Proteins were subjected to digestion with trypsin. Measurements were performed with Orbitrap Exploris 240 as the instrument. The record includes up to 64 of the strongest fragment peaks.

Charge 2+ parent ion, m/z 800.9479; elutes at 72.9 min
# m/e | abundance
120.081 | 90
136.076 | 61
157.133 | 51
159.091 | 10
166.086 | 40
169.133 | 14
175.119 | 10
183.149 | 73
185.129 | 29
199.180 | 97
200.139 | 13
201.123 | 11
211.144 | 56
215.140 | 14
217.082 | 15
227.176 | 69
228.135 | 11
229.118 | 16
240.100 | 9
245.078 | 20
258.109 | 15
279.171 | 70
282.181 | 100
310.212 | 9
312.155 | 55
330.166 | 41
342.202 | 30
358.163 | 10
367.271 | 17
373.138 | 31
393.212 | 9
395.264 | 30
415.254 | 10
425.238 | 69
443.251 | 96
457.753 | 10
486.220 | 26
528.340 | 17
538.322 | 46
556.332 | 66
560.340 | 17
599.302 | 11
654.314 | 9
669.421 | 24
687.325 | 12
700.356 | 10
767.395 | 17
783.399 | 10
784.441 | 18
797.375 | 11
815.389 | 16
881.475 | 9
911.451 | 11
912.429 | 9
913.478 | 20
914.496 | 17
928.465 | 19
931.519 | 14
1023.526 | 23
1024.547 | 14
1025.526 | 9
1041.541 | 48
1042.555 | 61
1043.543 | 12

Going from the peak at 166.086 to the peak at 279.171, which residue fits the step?
With a residue mass of 113.084, leucine or isoleucine (L/I) matches the gap of 113.085.

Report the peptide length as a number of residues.
The peptide has 14 residues.

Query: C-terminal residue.
Residue: phenylalanine (F).

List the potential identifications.
1. IIDTIIDEQPLAIF (99%)

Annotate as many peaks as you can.
282.181 [int. PLA], 199.180 [a2], 443.251 [b4], 120.081 [imm(F)], 183.149 [int. PL-CO], 279.171 [y2], 227.176 [b2], 425.238 [b4-H2O], 556.332 [b5], 211.144 [int. PL], 312.155 [int. IDT-H2O], 157.133 [int. LA-CO], 1041.541 [b9], 538.322 [b5-H2O], 330.166 [int. IDT], 166.086 [y1], 373.138 [int. DEQ], 342.202 [b3], 395.264 [int. PLAI], 185.129 [int. LA], 486.220 [int. IDEQ], 669.421 [b6], 1023.526 [b9-H2O], 913.478 [b8], 245.078 [int. DE], 784.441 [b7], 528.340 [a5], 560.340 [y5], 229.118 [int. ID], 258.109 [int. EQ], 217.082 [int. DT], 215.140 [int. TI], 201.123 [int. ID-CO], 415.254 [a4], 358.163 [int. IDE], 240.100 [int. EQ-H2O]

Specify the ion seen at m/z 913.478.
m/z 913.478 is b8: the first 8 residues (IIDTIIDE), charge 1+.

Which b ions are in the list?
b2, b3, b4, b5, b6, b7, b8 and b9.

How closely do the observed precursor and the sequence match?
The calculated m/z equals 800.9453; accordingly, the error equals +3.3 ppm.